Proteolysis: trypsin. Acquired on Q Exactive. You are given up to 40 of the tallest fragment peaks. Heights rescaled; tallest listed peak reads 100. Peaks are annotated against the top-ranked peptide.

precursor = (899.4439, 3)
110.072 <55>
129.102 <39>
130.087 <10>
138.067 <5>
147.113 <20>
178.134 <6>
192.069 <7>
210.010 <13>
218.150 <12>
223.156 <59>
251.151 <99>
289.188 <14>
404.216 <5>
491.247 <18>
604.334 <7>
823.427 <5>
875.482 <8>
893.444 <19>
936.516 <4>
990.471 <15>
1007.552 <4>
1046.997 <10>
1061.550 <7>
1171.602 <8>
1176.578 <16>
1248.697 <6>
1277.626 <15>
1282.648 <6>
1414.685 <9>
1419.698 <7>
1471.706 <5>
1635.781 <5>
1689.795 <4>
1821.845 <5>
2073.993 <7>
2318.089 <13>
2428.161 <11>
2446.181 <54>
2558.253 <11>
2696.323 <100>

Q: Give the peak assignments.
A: imm H 110.07 | y1-H2O 129.10 | y1-NH3 130.09 | y1 147.11 | y2 218.15 | a2 223.16 | b2 251.15 | y3 289.19 | y4 404.22 | y5 491.25 | y6 604.33 | b7 823.43 | y9 875.48 | p-H2O^3 893.44 | b8 936.52 | b19^2 990.47 | b9 1007.55 | b20^2 1047.00 | y11 1061.55 | y12 1176.58 | y13 1277.63 | b12 1282.65 | y14 1414.69 | b13 1419.70 | y15 1471.71 | b15 1635.78 | b17 1821.85 | y23 2318.09 | y24-H2O 2428.16 | y24 2446.18 | p 2696.32

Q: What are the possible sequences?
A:
1. HLKDESIIASMGHTDADSALLSDAAK (near certain, 99%)

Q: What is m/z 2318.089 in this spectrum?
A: The peak at m/z 2318.089 comes from y23, that is, the last 23 residues (DESIIASMGHTDADSALLSDAAK), charge 1+.